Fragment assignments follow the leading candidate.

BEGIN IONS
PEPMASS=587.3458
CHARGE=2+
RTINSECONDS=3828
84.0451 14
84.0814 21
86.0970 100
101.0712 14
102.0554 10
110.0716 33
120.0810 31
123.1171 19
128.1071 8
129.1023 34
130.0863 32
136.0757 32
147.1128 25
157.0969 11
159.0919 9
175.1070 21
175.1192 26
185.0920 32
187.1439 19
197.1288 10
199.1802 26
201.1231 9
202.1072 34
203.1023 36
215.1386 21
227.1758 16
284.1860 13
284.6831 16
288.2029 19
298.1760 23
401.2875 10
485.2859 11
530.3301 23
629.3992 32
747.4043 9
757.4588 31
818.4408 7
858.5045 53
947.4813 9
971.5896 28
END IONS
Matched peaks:
175.1192 → y1
288.2029 → y2
401.2875 → y3
530.3301 → y4
629.3992 → y5
757.4588 → y6
858.5045 → y7
971.5896 → y8
203.1023 → b2
185.0920 → b2-18
298.1760 → b3-18
175.1070 → a2
187.1439 → int. TL-28
197.1288 → int. TL-18
199.1802 → int. II-28
215.1386 → int. TL
227.1758 → int. II
84.0451 → immonium E-18
86.0970 → immonium L/I
101.0712 → immonium Q
102.0554 → immonium E
Hits:
1) TTLTQVEIIR - confident
Modifications: none | Chemical formula: C51H92N14O17 | Calculated mass: 1172.6765 Da | Error: +0.5 ppm | Matched intensity: 61% | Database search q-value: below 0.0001 | From protein: Rho guanine nucleotide exchange factor 26 (Arhgef26, D3YYY8) | Protein positions: 787-796 | Measured neutral mass: 1172.677 Da | Stretches of unproven order: none

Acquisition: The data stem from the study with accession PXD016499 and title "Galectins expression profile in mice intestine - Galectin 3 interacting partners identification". Sample species: Mus musculus. Recorded for this sample: strain: C57BL/6; material: jejunum enterocytes. Digestion: trypsin. Precursors were fragmented using HCD.